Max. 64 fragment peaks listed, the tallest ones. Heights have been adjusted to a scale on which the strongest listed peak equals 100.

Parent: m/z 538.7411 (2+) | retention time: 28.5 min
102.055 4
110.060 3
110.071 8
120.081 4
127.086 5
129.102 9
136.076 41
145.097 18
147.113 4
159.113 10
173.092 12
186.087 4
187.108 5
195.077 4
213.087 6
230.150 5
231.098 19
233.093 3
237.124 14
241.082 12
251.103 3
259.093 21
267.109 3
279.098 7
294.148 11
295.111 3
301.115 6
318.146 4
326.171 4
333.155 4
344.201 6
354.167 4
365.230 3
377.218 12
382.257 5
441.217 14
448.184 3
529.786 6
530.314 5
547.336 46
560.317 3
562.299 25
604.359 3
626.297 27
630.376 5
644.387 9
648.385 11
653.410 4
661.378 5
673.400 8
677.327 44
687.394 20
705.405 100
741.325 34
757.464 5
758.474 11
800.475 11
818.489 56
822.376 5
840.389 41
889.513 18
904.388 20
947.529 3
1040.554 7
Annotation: 147.113: y1 | 294.148: y2 | 441.217: y3 | 626.297: y5 | 741.325: y6 | 904.388: y7 | 173.092: b2 | 129.102: y1-H2O | 230.150: y2-CH4SO | 377.218: y3-CH4SO | 562.299: y5-CH4SO | 677.327: y6-CH4SO | 840.389: y7-CH4SO | 318.146: b3-H2O | 145.097: a2 | 301.115: int(DGQ) | 333.155: int(GQF) | 448.184: int(DGQF) | 120.081: imm F | 136.076: imm Y
Top hit: ATYDGQFM[Oxidation]K
Probability correct: 0.99
Mods: oxidation on M8
Precursor error: +3.0 ppm
Intensity explained: 40%
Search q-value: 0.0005
Observed mass: 1075.468 Da
Order not fixed by the main ion series: A1-T2, G5-Q6
Probable second peptide in the scan: EEIGTPRKF/2 at m/z 538.79, with 259.093: b2 | 547.336: y4 | 648.385: y5 | 705.405: y6 | 818.489: y7 | 947.529: y8

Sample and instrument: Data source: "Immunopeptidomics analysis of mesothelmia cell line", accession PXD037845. Material from Homo sapiens was analysed. These are peptides measured without any protease digest. For these measurements the instrument was Orbitrap Fusion.